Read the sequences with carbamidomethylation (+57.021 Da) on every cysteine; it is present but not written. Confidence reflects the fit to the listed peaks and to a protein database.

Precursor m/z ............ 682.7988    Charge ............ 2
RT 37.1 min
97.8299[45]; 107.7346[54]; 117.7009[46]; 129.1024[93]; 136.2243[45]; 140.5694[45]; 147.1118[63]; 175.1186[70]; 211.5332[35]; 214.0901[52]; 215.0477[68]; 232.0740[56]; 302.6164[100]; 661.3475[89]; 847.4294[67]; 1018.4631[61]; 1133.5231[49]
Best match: ACDGNWSDLAQK
Certainty: highly likely
Mods: only the fixed ones
Monoisotopic mass: 1363.5827 Da
Explained intensity: 40%
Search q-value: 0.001
Source protein: Dipeptidyl peptidase 3 (ASPBRDRAFT_44409, A0A1L9UIK4)
Neutral mass: 1363.583 Da
Assignments:
147.11  y1
661.35  y6
847.43  y7
1133.52  y10
232.07  b2
129.10  y1-18

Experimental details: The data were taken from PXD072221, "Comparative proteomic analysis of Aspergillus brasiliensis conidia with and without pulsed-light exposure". organism=Aspergillus brasiliensis CBS 101740. The proteins underwent trypsin digestion. Instrument for these spectra: Q Exactive HF.